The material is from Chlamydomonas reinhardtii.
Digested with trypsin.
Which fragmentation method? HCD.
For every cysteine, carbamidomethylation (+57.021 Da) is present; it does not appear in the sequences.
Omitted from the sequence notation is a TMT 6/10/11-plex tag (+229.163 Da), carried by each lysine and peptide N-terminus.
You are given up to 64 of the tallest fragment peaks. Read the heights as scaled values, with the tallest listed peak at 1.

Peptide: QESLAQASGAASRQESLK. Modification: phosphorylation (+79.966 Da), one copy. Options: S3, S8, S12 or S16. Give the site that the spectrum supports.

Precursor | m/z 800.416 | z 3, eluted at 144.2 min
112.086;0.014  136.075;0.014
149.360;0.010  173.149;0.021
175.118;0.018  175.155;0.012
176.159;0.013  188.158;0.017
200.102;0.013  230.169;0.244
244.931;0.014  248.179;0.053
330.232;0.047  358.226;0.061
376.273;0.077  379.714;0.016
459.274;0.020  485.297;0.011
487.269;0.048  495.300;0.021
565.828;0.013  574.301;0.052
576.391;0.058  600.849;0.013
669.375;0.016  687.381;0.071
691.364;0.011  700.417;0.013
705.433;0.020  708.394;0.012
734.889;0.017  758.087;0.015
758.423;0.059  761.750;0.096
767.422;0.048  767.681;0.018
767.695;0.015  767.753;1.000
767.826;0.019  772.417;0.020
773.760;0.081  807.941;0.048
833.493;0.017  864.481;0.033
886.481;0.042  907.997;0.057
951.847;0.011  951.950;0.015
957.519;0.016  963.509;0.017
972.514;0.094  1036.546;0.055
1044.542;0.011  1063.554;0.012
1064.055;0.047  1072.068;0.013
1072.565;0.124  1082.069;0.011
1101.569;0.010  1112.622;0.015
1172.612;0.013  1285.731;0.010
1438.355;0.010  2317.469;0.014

The modification is on S12: QESLAQASGAAS[Phospho]RQESLK. Agreement with b8 at 1044.542, b9 at 1101.569 and b10 at 1172.612 is found for S12 but not for S8. The ion evidence from y6++ at 495.300, y3 at 576.391 and y4 at 705.433 matches a modified S12 and not a modification on S16. Supporting ion data: b3 at 574.301, b4 at 687.381 and b5 at 758.423. Fit: S12, not S3.

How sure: firm, 99%
Peak assignments: 376.27 is y1, 576.39 is y3, 705.43 is y4, 833.49 is y5, 495.30 is y6++, 358.23 is b1, 487.27 is b2, 574.30 is b3, 687.38 is b4, 758.42 is b5, 886.48 is b6, 957.52 is b7, 1044.54 is b8, 1101.57 is b9, 1172.61 is b10, 600.85 is y9-H3PO4++, 708.39 is y12-H3PO4++, 772.42 is y13-H3PO4++, 807.94 is y14-H3PO4++, 864.48 is y15-H3PO4++, 908.00 is y16-H3PO4++, 972.51 is y17-H3PO4++, 669.38 is b4-H2O, 734.89 is b13-H3PO4++, 330.23 is a1, 459.27 is a2, 767.75 is prec-H3PO4+++, 200.10 is int(AQ), 112.09 is imm R-NH3, 230.17 is cleaved tag